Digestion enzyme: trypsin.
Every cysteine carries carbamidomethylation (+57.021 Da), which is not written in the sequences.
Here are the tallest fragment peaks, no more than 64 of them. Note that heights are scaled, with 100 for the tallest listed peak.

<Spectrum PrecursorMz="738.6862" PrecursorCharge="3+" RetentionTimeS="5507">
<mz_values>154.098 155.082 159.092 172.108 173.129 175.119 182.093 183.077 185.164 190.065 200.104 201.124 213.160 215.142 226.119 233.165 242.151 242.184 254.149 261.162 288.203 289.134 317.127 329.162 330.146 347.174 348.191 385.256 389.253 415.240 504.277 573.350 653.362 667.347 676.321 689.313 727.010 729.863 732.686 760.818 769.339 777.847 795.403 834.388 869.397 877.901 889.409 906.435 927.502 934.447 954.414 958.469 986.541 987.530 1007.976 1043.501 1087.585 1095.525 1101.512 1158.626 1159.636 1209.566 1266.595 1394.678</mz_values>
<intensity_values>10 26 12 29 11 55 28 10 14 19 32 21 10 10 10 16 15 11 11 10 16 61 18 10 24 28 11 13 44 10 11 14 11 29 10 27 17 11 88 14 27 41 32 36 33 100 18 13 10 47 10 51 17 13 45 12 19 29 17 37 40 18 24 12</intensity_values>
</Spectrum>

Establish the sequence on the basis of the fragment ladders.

The precursor, m/z 738.6862 with charge state 3+, has neutral mass 2213.037 Da.

From a start of water plus a proton (19.018), the y ions read from the C-terminal end:
y1 175.119: +156.101 = R
y2 288.203: +113.084 = L/I
y3 389.253: +101.050 = T
y4 504.277: +115.024 = D
y5 667.347: +163.070 = Y
y6 795.403: +128.056 = Q
y7 958.469: +163.066 = Y
y8 1095.525: +137.056 = H
y9 1209.566: +114.041 = N
y10 1266.595: +57.029 = G
Step from the final y ion to the whole peptide (MH+): 947.45 = an unassigned stretch

The b ions, taken from the N-terminus, build up from a proton (1.007):
b2 200.104: +199.097 = perhaps A + Q (order unknown)
b3 347.174: +147.070 = F

Joining the ladders at b 347.174 and y 1266.595: 601.28 = an unassigned stretch

From these steps alone: [199.097 Da]F[601.28 Da]GNHYQYDTLR. Any L could be I.

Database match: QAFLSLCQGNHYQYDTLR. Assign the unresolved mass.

The gap of 199.097 is QA, calculated 199.096.
The gap of 601.28 is LSLC(+57.02)Q, calculated 601.289.
The peptide's calculated mass is 2213.032 Da.

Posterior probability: 99%
Interpreted peaks: y14^2 at 877.901 | precursor-18^3 at 732.686 | y1 at 175.119 | y7 at 958.469 | y15^2 at 934.447 | y16^2 at 1007.976 | y3 at 389.253 | y12^2 at 777.847 | y13^2 at 834.388 | y14-17^2 at 869.397 | y6 at 795.403 | b2 at 200.104 | y5 at 667.347 | y8 at 1095.525 | a2 at 172.108 | b3 at 347.174 | b2-18 at 182.093 | y11-17^2 at 689.313 | y12-17^2 at 769.339 | y10 at 1266.595 | b3-17 at 330.146 | int. LS at 201.124 | y9 at 1209.566 | b10-18 at 1101.512 | y2 at 288.203 | int. FL-28 at 233.165 | y17^2 at 1043.501 | y4 at 504.277 | int. LS-28 at 173.129 | int. FLS at 348.191 | b3-18 at 329.162 | b2-17 at 183.077 | int. FL at 261.162 | int. TL at 215.142